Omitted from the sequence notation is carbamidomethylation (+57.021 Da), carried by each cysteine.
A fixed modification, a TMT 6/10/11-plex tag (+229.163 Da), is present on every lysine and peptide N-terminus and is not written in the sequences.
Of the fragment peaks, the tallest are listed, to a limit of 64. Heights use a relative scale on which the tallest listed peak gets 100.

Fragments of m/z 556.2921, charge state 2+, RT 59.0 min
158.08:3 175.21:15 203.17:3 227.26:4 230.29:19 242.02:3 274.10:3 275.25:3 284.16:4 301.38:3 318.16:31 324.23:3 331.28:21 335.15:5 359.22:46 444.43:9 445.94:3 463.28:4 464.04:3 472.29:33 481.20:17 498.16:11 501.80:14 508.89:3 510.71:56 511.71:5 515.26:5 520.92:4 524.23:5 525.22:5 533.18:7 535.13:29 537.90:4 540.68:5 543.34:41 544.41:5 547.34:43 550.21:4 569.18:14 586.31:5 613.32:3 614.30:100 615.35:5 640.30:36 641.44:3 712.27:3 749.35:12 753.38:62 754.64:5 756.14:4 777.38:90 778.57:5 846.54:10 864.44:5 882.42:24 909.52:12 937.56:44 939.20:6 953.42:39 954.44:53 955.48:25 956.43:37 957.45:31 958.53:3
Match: ELAAYCR
Assignment confidence: firm
Modified residues: only the fixed ones
Molecular formula: C45[13C]4H79N12[15N]O14S
Calculated mass: 1110.5695 Da
Precursor mass error: +0.2 ppm
Explained intensity: 59%
Backbone bonds with an ion: 6 of 6
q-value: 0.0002
Protein match: CRE-RME-8 protein (PAPYR_609, A0ABQ8UXX0)
Residues: 1553-1559
Species: Paratrimastix pyriformis
Measured neutral mass: 1110.570 Da
Order not fixed by the main ion series: none
Annotation: y_1+ = 175.21 | y_2+ = 335.15 | y_3+ = 498.16 | y_4+ = 569.18 | y_5+ = 640.30 | y_6+ = 753.38 | b_1+ = 359.22 | b_2+ = 472.29 | b_3+ = 543.34 | b_4+ = 614.30 | b_5+ = 777.38 | b_6+ = 937.56 | y_1-NH3+ = 158.08 | y_2-NH3+ = 318.16 | y_3-NH3+ = 481.20 | a_1+ = 331.28 | a_2+ = 444.43 | a_3+ = 515.26 | a_6+ = 909.52 | precursor-H2O++ = 547.34 | b_3+ isotope = 544.41 | b_4+ isotope = 615.35 | y_5+ isotope = 641.44 | b_5+ isotope = 778.57

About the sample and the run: The sample was obtained from Paratrimastix pyriformis. Conditions of this sample: material: cells; tmt channels: differential centrifugation subcellular fractions (LOPIT). Protease used: trypsin. The instrument in this experiment was Orbitrap Fusion; ions were fragmented by CID. Fragment masses are of low resolution, good to about 0.5 m/z.